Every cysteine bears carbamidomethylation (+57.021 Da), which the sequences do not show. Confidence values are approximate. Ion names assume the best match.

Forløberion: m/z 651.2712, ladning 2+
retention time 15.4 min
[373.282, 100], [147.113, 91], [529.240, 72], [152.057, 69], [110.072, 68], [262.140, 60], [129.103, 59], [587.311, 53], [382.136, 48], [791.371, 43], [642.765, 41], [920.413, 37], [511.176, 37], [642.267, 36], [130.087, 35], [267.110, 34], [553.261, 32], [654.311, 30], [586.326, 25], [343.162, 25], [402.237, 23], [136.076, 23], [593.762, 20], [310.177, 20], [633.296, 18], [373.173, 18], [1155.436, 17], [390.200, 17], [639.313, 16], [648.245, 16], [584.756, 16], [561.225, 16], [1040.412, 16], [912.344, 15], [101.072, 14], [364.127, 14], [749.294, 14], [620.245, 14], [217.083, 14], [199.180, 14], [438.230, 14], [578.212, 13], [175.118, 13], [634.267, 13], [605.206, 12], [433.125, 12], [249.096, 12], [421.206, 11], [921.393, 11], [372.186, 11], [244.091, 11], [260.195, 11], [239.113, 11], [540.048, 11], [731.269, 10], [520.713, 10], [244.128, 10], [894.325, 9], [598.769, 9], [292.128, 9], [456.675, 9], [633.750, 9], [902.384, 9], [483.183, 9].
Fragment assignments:
* 101.07 = Q immonium
* 110.07 = H immonium
* 129.10 = y1-H2O
* 130.09 = y1-NH3
* 136.08 = Y immonium
* 147.11 = y1
* 217.08 = a2
* 239.11 = HT internal
* 244.09 = QD internal
* 244.13 = y2-H2O
* 262.14 = y2
* 267.11 = EH internal
* 292.13 = YQ internal
* 364.13 = b3-H2O
* 372.19 = y3-H2O
* 373.17 = y3-NH3
* 382.14 = b3
* 390.20 = y3
* 456.68 = b7++
* 483.18 = a4
* 511.18 = b4
* 520.71 = b8++
* 529.24 = y8++
* 553.26 = y4
* 584.76 = y9-H2O++
* 593.76 = y9++
* 620.25 = a5
* 642.27 = parent-H2O++
* 642.77 = parent-NH3++
* 648.25 = b5
* 654.31 = y5
* 731.27 = b6-H2O
* 749.29 = b6
* 791.37 = y6
* 912.34 = b7
* 920.41 = y7
* 1040.41 = b8
* 1155.44 = b9
Suggested sequence: DEHEHTYQDK, probability 0.99
Monoisotopic mass: 1300.5320 Da | Intensity explained: 66% | Source protein: Transmembrane 9 superfamily member 3 (TM9SF3, Q9HD45) | Position in protein: 29-38 | Precursor neutral mass: 1300.528 Da

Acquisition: Sampled organism(s): Homo sapiens. Sample details: material: cells; extract: HLA class I bound peptides (immunoprecipitation); fraction: SCX fraction 1. Spectra were acquired by HCD fragmentation.